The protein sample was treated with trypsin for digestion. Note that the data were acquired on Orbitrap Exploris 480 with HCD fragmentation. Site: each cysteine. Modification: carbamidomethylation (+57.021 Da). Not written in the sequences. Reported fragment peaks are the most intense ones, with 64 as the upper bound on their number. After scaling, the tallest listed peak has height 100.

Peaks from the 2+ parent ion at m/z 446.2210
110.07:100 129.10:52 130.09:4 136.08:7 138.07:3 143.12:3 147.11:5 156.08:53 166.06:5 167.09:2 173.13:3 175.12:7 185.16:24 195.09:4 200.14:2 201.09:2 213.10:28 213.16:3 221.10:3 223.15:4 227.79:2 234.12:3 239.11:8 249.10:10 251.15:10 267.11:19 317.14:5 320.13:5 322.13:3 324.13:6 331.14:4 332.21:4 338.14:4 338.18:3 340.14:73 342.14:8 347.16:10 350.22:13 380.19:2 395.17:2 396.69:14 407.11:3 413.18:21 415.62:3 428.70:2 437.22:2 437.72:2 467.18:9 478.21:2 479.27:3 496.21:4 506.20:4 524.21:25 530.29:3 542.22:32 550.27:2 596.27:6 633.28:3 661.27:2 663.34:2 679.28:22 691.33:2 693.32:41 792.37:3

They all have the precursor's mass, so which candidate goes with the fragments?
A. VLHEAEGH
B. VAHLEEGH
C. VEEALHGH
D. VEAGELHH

VLHEAEGH, option A. Totals of matched b and y ions: 11 for A, 5 for B, 4 for C and 3 for D.

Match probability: 0.99
Fragment ions:
156.08,y1
213.10,y2
342.14,y3
413.18,y4
542.22,y5
679.28,y6
340.14,y6++
792.37,y7
396.69,y7++
213.16,b2
350.22,b3
138.07,y1-H2O
195.09,y2-H2O
324.13,y3-H2O
395.17,y4-H2O
524.21,y5-H2O
661.27,y6-H2O
331.14,y6-H2O++
332.21,b3-H2O
185.16,a2
437.22,precursor-H2O++
201.09,internal EA
223.15,internal LH-CO
239.11,internal HE-CO
249.10,internal HE-H2O
251.15,internal LH
267.11,internal HE
380.19,internal LHE
110.07,imm H